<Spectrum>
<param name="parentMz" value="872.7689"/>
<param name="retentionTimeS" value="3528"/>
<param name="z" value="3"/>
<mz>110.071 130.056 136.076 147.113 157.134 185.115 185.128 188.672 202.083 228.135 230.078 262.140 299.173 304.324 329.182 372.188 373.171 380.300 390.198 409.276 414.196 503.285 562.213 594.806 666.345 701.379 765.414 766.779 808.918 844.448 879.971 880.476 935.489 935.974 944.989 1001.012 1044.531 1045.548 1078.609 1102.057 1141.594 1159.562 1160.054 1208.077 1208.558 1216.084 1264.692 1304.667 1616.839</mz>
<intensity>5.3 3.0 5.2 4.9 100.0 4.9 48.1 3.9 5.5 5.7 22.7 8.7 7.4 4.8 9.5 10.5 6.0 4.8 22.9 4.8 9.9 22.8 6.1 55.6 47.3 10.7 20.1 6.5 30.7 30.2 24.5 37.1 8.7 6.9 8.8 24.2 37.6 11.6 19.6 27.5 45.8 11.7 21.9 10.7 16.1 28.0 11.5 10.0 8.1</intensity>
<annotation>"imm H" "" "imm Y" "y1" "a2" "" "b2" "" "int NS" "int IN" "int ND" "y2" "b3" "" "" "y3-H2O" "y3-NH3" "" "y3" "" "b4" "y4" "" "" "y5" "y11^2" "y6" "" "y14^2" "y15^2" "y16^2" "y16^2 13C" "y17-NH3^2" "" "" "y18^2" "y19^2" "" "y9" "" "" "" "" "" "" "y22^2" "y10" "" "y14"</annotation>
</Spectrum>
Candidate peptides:
1. AINDNSNQAAGGTHWSLLVYLQDK at M+1 (confidence 90%)
Modified residues: none
Formula: C114H175N33O38
Calculated monoisotopic mass: 2614.2776 Da
Matched intensity: 69%
Bonds covered: 17 of 23
From protein: Sentrin-specific protease 8 (SENP8, Q96LD8)
Residues: 89-112
Measured neutral mass: 2615.285 Da (M+1 peak)
Order taken from the database: A1-I2, N7-Q8, G11-T13, S16-L18

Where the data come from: The sample was taken from Homo sapiens. Fragmentation used: HCD.